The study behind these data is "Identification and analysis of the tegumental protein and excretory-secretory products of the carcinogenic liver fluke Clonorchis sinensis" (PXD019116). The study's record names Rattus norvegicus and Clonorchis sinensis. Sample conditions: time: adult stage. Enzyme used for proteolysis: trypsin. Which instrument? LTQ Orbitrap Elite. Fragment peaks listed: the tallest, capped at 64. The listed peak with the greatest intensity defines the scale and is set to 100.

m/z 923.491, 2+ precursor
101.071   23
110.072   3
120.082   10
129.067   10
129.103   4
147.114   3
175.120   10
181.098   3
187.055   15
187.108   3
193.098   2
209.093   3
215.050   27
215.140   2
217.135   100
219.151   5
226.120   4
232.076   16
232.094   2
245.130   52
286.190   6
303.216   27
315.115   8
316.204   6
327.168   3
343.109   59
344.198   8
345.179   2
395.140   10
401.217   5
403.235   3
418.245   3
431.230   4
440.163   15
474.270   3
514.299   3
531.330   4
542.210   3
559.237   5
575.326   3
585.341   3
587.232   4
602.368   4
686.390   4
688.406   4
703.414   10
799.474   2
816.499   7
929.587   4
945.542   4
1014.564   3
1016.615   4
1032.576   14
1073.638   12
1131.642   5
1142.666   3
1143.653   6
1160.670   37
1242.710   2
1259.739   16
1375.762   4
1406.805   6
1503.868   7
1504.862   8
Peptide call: C[+39.9949]AQPFVSGSILTALDRK
ID confidence: likely, 75%
Not ruled out: none of these (unlikely, 25%)
Neutral mass: 1844.967 Da
Fragment matches:
217.135	int(PF-28)
343.109	b3
245.130	int(PF)
1160.670	y11
215.050	b2
303.216	y2
101.071	immonium Q
1259.739	y12
440.163	b4
187.055	a2
1073.638	y10
703.414	y6
120.082	immonium F
315.115	a3
1504.862	y14 isotope
344.198	int(PFV)
816.499	y7
1503.868	y14
1406.805	y13
286.190	y2-17
1143.653	y11-17
401.217	y3-17
559.237	a5
129.103	y1-18
1016.615	y9
226.120	int(QP)
602.368	y5
929.587	y8
587.232	b5
686.390	y6-17
431.230	int(PFVS)
531.330	y4
1142.666	y11-18
187.108	int(VS)
585.341	y5-17
418.245	y3
514.299	y4-17
147.114	y1
215.140	int(LT)
345.179	int(SGSI)
1242.710	y12-17
232.094	int(SGS)
799.474	y7-17